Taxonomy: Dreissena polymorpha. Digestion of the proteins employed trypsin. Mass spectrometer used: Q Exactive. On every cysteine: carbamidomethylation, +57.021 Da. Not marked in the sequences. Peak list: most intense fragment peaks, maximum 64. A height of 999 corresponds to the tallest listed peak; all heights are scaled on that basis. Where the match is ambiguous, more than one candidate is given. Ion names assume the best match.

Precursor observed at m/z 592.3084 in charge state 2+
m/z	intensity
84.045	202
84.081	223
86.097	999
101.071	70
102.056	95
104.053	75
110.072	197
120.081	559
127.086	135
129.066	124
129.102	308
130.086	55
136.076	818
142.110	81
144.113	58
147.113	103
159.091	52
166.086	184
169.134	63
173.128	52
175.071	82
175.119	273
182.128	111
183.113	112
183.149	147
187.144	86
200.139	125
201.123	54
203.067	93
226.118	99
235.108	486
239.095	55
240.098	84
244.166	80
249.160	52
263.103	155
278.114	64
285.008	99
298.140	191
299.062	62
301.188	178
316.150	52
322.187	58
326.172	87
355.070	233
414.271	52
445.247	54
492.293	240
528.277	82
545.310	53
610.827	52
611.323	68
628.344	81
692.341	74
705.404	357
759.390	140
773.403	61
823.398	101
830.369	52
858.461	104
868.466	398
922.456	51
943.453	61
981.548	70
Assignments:
| m/z | ion |
|---|---|
| 175.119 | y1 |
| 322.187 | y2 |
| 492.293 | y4 |
| 705.404 | y6 |
| 868.466 | y7 |
| 981.548 | y8 |
| 203.067 | b2 |
| 316.150 | b3 |
| 298.140 | b3-H2O |
| 175.071 | a2 |
| 173.128 | SL-CO internal |
| 183.113 | SL-H2O internal |
| 201.123 | SL internal |
| 278.114 | YN internal |
| 86.097 | imm L/I |
| 120.081 | imm F |
| 136.076 | imm Y |
Candidate sequences: {"DSLYNVGLFR": "firm"}
Modifications: none
Chemical formula: C54H82N14O16
Precursor mass error: -0.9 ppm
Backbone bonds with an ion: 6 of 9